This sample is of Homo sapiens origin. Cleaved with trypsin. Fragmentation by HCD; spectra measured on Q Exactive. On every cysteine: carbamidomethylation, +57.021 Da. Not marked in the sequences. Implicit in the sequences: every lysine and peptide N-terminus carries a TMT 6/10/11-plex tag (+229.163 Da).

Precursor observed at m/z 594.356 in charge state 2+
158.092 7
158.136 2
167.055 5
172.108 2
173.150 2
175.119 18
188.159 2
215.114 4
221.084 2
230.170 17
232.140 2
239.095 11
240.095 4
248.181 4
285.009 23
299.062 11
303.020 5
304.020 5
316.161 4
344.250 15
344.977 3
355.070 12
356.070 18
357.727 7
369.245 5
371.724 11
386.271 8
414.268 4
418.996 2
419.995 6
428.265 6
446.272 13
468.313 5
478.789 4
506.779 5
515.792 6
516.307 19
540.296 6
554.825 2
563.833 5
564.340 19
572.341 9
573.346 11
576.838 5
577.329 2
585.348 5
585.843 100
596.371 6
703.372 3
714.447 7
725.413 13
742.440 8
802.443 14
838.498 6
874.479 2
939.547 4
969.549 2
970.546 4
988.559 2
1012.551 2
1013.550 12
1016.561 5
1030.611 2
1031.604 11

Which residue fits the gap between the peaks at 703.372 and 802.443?
The spacing comes out at 99.071. That corresponds to valine (V), residue mass 99.068.

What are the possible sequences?
RVQELTGR [secure, 99%]

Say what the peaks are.
175.119 is y1, 232.140 is y2, 446.272 is y4, 703.372 is y6, 802.443 is y7, 386.271 is b1, 742.440 is b4, 371.724 is b4^2, 428.265 is b5^2, 478.789 is b6^2, 158.092 is y1-NH3, 215.114 is y2-NH3, 316.161 is y3-NH3, 468.313 is b2-NH3, 596.371 is b3-NH3, 725.413 is b4-NH3, 838.498 is b5-NH3, 939.547 is b6-NH3, 714.447 is a4, 585.348 is parent-H2O^2, 585.843 is parent-NH3^2, 230.170 is tag ion